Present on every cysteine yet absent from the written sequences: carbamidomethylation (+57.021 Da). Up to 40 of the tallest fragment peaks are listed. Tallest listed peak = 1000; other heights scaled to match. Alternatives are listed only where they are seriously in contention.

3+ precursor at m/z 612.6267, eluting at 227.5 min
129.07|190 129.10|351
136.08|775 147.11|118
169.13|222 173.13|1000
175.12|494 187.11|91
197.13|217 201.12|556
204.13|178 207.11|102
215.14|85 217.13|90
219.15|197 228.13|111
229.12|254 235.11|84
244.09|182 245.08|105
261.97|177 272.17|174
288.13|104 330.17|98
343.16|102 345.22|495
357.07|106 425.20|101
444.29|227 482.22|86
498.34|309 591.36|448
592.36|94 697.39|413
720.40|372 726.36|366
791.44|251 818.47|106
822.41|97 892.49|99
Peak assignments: 175.12: y1 +R, 345.22: y3 +GI, 444.29: y4 +V, 591.36: y5 +F, 720.40: y6 +E, 791.44: y7 +A, 892.49: y8 +T, 229.12: b2 +ID, 201.12: a2
Candidates, best first:
#1 IDVDENEETAEFVGIR (0.99)
Error: -0.1 ppm
Explained intensity: 33%
Bonds covered: 8 of 15
Precursor neutral mass: 1834.858 Da
Residues the ladder does not order: I1-D2, V3-E8, G14-I15

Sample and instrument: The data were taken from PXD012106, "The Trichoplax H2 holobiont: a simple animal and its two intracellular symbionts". The sample was taken from Trichoplax sp. H2. Recorded for this sample: material: whole animals. The peptides come from proteins digested with trypsin. Precursors were fragmented using HCD; instrument: Q Exactive.